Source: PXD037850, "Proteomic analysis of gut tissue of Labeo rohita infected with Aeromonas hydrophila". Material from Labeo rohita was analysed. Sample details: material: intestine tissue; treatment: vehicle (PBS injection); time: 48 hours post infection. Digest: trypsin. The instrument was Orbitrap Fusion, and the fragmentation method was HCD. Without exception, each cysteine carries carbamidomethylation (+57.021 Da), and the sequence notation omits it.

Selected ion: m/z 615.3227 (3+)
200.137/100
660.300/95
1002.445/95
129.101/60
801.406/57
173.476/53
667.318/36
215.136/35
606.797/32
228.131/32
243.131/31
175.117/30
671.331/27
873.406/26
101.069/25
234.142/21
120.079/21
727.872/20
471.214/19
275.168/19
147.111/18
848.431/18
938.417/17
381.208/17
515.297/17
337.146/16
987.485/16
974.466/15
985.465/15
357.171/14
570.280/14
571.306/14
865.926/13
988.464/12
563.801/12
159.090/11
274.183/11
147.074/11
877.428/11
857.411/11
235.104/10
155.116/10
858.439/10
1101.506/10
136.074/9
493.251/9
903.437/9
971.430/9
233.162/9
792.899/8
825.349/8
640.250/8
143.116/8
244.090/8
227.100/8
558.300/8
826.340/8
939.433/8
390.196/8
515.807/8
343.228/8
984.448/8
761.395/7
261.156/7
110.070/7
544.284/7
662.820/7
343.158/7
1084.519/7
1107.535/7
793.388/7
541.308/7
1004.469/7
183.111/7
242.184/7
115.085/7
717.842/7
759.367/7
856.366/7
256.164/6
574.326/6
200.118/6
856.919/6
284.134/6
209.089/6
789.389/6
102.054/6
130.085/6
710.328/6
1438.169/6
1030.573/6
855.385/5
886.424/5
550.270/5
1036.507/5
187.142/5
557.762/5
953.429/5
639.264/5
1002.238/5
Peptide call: LEFLLNEHSTKEEVR
Estimated confidence: very strong, 99%
Mods: none | Formula: C81H130N22O27 | Precursor mass error: -0.7 ppm | Matched intensity: 23% | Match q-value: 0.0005 | Observed mass: 1842.946 Da
Fragment matches: 102.054 imm E; 110.070 imm H; 120.079 imm F; 175.117 y1; 215.136 a2; 243.131 b2; 274.183 y2; 357.171 int. LNE; 381.208 y6 2+; 390.196 b3; 493.251 y8 2+; 662.820 y11-NH3 2+; 671.331 y11 2+; 727.872 y12 2+; 792.899 y13-NH3 2+; 801.406 y13 2+; 848.431 y7; 856.919 y14-H2O 2+; 857.411 y14-NH3 2+; 865.926 y14 2+